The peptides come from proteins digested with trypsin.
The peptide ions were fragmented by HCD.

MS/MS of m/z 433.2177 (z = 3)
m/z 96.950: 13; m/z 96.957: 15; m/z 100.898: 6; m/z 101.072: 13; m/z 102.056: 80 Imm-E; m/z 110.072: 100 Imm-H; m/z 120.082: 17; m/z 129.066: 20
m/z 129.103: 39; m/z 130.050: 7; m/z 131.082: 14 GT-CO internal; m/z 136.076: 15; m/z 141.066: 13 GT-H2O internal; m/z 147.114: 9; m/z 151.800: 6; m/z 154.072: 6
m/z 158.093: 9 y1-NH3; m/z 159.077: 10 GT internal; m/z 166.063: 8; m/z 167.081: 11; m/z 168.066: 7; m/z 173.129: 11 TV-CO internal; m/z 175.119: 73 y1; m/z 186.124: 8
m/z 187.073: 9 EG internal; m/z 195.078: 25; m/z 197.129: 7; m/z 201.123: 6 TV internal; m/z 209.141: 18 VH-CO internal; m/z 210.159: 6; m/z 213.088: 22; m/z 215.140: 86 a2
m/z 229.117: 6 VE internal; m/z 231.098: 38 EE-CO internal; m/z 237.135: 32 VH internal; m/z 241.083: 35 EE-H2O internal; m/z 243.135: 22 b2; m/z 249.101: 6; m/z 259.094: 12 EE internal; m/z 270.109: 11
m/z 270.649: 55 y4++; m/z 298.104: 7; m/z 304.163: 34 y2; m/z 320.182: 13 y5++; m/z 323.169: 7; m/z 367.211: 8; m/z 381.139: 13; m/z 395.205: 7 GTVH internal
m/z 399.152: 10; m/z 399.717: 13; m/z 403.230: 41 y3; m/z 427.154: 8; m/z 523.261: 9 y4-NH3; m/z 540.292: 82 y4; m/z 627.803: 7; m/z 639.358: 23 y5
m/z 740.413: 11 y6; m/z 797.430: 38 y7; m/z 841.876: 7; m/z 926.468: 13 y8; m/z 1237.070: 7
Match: LEEEGTVHVER (0.99)
Modifications: none | Precursor mass error: +0.2 ppm | Explained intensity: 71% | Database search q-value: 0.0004 | Precursor neutral mass: 1296.631 Da | Order taken from the database: L1-E2